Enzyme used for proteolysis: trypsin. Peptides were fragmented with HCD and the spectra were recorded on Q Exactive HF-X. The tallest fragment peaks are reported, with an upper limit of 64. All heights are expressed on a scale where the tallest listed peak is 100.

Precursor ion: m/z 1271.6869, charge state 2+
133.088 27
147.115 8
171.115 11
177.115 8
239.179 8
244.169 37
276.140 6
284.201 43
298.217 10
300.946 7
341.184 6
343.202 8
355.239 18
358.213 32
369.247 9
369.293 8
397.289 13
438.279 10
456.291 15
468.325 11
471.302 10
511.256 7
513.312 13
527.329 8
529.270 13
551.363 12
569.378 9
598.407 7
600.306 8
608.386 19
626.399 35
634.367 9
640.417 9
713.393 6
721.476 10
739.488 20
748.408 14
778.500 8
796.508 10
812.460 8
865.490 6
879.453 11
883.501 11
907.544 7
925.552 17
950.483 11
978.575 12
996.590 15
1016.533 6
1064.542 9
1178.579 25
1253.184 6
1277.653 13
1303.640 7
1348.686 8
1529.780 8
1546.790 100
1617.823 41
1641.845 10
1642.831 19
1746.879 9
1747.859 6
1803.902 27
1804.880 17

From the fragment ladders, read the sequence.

From precursor m/z 1271.6869 and charge 2+, the neutral mass comes to 2541.359 Da.

y fragments, read from the C-terminus, starting with one water and one proton (19.018):
y1 147.115: +128.097 = K
y2 244.169: +97.054 = P
y3 358.213: +114.044 = N
y4 471.302: +113.089 = L/I
y5 634.367: +163.065 = Y
y6 748.408: +114.041 = N
y7 879.453: +131.045 = M
y8 950.483: +71.030 = A
y10 1178.579: +228.096 = a gap (could be D + L/I, or E + V, or M + P, or N + N, in either order)
y11 1277.653: +99.074 = V
y12 1348.686: +71.033 = A
y14 1546.790: +198.104 = a gap (could be P + T, in either order)
y15 1617.823: +71.033 = A
y16 1746.879: +129.056 = E
y17 1803.902: +57.023 = G
Beyond the last y ion, up to the whole peptide (MH+): 738.46 = a gap of unknown composition

The b-ion series, read from the N-terminus, with a start of 1.007 (one proton):
b2 171.115: +170.108 = a gap (could be A + V, or G + L/I, in either order)
b3 284.201: +113.086 = L/I
b4 397.289: +113.088 = L/I
b5 468.325: +71.036 = A
b6 569.378: +101.053 = T
b7 626.399: +57.021 = G
b8 739.488: +113.089 = L/I
b9 796.508: +57.020 = G
b10 925.552: +129.044 = E
b11 996.590: +71.038 = A

That gives <170.108>LLATGLGEA<198.104>AV<228.096>AMNYLNPK; these steps do not settle the rest. Each L may be isoleucine.

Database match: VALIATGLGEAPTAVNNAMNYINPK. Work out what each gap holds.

- VA: calculated 170.106, observed 170.108
- PT: calculated 198.100, observed 198.104
- NN: calculated 228.086, observed 228.096
Calculated mass 2541.326 Da; observed 2541.359 Da.

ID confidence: 0.99
What each peak is:
y1 147.115
b2 171.115
y2 244.169
b3 284.201
int(ALI) 298.217
y3-NH3 341.184
int(IATG) 343.202
y3 358.213
a4 369.293
b4 397.289
b5 468.325
y4 471.302
b6-H2O 551.363
b6 569.378
b7-H2O 608.386
b7 626.399
y5 634.367
b8-H2O 721.476
b8 739.488
y6 748.408
b9-H2O 778.500
b9 796.508
y7 879.453
b10-H2O 907.544
b10 925.552
y8 950.483
b11-H2O 978.575
b11 996.590
y21-H2O^2 1064.542
y10 1178.579
y11 1277.653
y12 1348.686
y14-NH3 1529.780
y14 1546.790
y15 1617.823
y16 1746.879
y17 1803.902